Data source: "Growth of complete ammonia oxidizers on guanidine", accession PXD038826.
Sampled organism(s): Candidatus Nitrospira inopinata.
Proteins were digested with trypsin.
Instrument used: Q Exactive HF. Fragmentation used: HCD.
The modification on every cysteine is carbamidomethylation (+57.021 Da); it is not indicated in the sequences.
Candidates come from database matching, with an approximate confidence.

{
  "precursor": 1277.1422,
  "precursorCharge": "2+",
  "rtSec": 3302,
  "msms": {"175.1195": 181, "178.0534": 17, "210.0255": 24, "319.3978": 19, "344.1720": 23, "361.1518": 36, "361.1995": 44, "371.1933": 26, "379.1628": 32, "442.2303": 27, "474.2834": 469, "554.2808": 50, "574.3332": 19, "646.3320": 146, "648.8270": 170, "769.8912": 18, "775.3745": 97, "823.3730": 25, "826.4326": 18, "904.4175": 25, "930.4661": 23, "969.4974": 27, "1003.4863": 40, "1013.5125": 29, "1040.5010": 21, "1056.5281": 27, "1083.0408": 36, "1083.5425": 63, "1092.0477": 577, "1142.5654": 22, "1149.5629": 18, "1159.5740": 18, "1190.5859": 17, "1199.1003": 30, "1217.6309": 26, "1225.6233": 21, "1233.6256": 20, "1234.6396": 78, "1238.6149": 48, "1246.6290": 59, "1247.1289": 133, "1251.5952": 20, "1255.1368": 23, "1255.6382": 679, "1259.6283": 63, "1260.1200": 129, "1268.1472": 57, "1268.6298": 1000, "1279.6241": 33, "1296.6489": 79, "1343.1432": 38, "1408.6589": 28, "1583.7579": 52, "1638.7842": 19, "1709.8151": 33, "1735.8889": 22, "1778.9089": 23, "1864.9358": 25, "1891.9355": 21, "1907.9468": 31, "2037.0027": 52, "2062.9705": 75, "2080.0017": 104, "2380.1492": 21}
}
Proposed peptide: [Carbamyl]-IVDASSGQTLLEHRVEEGDIWR (confidence 0.70)
Neutral mass: 2552.270 Da
Fragment assignments:
175.1195	y1
344.1720	y2-NH3
361.1995	y2
371.1933	b3
442.2303	b4
474.2834	y3
646.3320	y5
769.8912	y12^2
775.3745	y6
826.4326	y13^2
904.4175	y7
969.4974	y16^2
1003.4863	y8
1040.5010	b19^2
1056.5281	y18^2
1083.0408	y19-H2O^2
1083.5425	y19-NH3^2
1092.0477	y19^2
1142.5654	y9-NH3
1149.5629	y20^2
1190.5859	y21-NH3^2
1199.1003	y21^2
1268.6298	prec-NH3^2
1279.6241	y10-NH3
1296.6489	y10
1408.6589	y11-NH3
1735.8889	y14-NH3
1778.9089	b16
1907.9468	b17
2062.9705	b19-NH3
2080.0017	b19
2380.1492	y21-NH3